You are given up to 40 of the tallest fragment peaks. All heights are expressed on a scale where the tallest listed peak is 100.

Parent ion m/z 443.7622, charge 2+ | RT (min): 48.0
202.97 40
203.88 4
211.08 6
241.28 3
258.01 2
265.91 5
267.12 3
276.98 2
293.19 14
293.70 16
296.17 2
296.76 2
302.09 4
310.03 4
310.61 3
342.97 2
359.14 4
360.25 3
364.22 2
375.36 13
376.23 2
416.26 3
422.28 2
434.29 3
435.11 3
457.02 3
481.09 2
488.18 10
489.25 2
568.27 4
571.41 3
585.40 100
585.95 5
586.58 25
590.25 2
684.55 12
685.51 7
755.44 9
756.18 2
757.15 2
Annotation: 375.36 -> y(3) +VTR, 488.18 -> y(4) +L, 585.40 -> y(5) +P, 293.19 -> y(5)^2, 684.55 -> y(6) +V, 755.44 -> y(7) +A, 202.97 -> b(2) +MA, 302.09 -> b(3) +V, 568.27 -> y(5)-NH3, 376.23 -> y(3)+i, 489.25 -> y(4)+i
Proposed peptide: MAVPLVTR, 99%
Modifications: none | Formula: C39H71N11O10S | Theoretical neutral mass: 885.5106 Da | Error: -0.9 ppm | Observed mass: 885.510 Da

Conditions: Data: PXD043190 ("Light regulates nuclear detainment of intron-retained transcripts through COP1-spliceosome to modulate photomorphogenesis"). The biological material was derived from Arabidopsis thaliana. Cleaved with trypsin. Fragmentation was carried out by HCD, with Orbitrap Fusion as the instrument. Low-resolution MS/MS; allow 0.5 m/z on fragment masses.